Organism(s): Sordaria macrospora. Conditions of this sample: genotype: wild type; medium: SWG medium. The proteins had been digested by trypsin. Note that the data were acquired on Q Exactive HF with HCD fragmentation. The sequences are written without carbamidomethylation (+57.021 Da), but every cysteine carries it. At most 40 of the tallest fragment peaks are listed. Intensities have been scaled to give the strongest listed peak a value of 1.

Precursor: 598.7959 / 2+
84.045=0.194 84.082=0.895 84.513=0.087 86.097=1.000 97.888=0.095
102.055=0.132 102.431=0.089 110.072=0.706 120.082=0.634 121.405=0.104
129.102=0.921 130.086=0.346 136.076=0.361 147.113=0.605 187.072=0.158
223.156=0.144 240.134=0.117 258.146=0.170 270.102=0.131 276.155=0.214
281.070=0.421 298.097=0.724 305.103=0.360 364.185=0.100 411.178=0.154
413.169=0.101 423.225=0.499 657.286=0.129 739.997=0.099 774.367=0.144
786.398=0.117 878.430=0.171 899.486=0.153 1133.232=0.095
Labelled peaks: 147.113 y_1; 276.155 y_2; 423.225 y_3; 786.398 y_6; 899.486 y_7; 298.097 b_2; 411.178 b_3; 774.367 b_6; 129.102 y_1-H2O; 130.086 y_1-NH3; 258.146 y_2-H2O; 657.286 b_5-H2O; 270.102 a_2; 364.185 int TYV; 84.045 E-H2O immonium; 84.082 K-NH3 immonium; 86.097 L/I immonium; 102.055 E immonium; 110.072 H immonium; 120.082 F immonium; 136.076 Y immonium
Sequence: CHLTYVFEK, firm
Mods: only the fixed ones | Monoisotopic mass: 1195.5696 Da | Precursor error: +6.4 ppm | Precursor neutral mass: 1195.577 Da | Residues the ladder does not order: C1-H2, T4-V6